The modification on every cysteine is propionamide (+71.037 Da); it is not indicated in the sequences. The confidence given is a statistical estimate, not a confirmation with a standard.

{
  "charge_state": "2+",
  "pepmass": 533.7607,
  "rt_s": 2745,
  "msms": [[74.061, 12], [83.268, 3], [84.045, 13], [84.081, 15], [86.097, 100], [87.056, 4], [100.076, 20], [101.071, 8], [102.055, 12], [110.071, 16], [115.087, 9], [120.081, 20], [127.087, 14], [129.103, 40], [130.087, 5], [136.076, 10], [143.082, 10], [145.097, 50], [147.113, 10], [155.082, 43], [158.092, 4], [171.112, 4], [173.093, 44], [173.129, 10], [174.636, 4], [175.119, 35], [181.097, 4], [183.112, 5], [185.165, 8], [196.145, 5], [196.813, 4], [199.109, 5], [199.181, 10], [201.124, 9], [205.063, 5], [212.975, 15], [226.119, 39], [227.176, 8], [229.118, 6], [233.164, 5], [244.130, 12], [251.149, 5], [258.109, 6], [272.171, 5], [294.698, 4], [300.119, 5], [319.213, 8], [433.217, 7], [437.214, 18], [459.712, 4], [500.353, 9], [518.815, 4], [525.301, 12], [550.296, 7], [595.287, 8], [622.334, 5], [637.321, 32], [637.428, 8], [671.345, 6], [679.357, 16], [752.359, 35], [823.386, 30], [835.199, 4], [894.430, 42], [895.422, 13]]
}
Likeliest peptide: ATAADSLFDR
Confidence in the match: secure
Modified residues: none
Molecular formula: C45H71N13O17
Backbone bonds with an ion: 7 of 9
Source protein: DENN domain containing 4C (DENND4C, F1N032)
Peak labels:
| m/z | ion |
|---|---|
| 86.10 | immonium L/I |
| 145.10 | a2 |
| 173.09 | b2 |
| 155.08 | b2-H2O |
| 894.43 | y8 |
| 226.12 | b3-H2O |
| 752.36 | y6 |
| 175.12 | y1 |
| 637.32 | y5 |
| 823.39 | y7 |
| 120.08 | immonium F |
| 437.21 | y3 |
| 74.06 | immonium T |
| 244.13 | b3 |
| 173.13 | internal SL-CO |
| 143.08 | internal AA |
| 201.12 | internal SL |
| 115.09 | internal AA-CO |
| 550.30 | y4 |
| 258.11 | internal AAD |
| 183.11 | internal SL-H2O |
| 158.09 | y1-NH3 |

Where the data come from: The origin of the sample is Bos taurus. Sample conditions: strain: German Holstein; material: kidney cortex and medulla; medium: total mixed ration, 15% crude protein. Proteolysis was carried out with trypsin. Measurements were performed with Q Exactive HF as the instrument.